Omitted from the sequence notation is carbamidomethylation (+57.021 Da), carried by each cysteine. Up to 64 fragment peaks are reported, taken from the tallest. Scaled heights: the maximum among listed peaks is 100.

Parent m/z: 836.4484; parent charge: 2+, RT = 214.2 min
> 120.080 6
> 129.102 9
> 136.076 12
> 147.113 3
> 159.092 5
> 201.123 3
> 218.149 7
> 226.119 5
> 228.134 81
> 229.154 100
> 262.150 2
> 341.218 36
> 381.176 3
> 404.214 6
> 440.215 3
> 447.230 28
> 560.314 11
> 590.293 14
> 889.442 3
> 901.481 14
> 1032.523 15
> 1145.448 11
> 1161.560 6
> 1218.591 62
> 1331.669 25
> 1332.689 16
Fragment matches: 262.150 y2 | 447.230 y4 | 560.314 y5 | 901.481 y8 | 1032.523 y9 | 1161.560 y10 | 1218.591 y11 | 1331.669 y12 | 228.134 b2 | 341.218 b3
Putative peptide: LNILGQ[+0.9840]MNQVIGQSR (0.99)
Formula: C70H122N22O23S
Error: +2.9 ppm
Intensity explained: 58%
Neutral mass: 1670.882 Da
Order not shown by the fragments: L1-N2, N8-V10, G12-Q13, S14-R15

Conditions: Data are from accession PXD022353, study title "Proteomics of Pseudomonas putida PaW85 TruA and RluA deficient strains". Biological source: Pseudomonas putida KT2440. Recorded for this sample: strain: PaW85 (KT2440 isogenic); material: whole cells; genotype: truA deletion; medium: M9 glucose + casamino acids; time: mid-log phase. Cleavage enzyme: trypsin. The mass spectrometer used for acquisition was LTQ Orbitrap XL.